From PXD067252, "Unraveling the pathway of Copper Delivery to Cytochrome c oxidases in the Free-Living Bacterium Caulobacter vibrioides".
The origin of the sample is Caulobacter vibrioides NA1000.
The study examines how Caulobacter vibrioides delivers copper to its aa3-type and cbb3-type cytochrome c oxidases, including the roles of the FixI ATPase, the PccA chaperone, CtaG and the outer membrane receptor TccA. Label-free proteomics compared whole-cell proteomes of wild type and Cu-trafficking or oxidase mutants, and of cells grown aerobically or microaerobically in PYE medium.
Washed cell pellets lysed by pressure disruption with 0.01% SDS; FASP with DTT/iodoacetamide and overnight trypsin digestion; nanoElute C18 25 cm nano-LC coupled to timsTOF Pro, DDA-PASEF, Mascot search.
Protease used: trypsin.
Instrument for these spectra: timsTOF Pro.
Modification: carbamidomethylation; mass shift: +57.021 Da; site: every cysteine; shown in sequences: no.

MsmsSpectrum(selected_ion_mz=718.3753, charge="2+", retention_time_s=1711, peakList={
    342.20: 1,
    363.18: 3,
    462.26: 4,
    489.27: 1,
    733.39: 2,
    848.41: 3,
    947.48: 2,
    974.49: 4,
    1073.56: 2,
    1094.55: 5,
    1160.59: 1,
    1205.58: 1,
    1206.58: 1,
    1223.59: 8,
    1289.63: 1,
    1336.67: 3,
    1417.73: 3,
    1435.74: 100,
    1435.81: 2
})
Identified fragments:
  363.18 y3
  462.26 y4
  733.39 y6
  848.41 y7
  947.48 y8
  1094.55 y9
  1223.59 y10
  1336.67 y11
  342.20 b3
  489.27 b4
  974.49 b8
  1073.56 b9
  1160.59 b10
  1289.63 b11
  1205.58 y10-H2O
  1435.74 precursor
  1206.58 y10-H2O isotope
Matches:
1. VIEFVDRDVSEK (secure)
Modifications: none
Theoretical neutral mass: 1434.7355 Da
Precursor error: +0.4 ppm
Bonds covered: 10 of 11
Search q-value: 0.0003
Precursor neutral mass: 1434.736 Da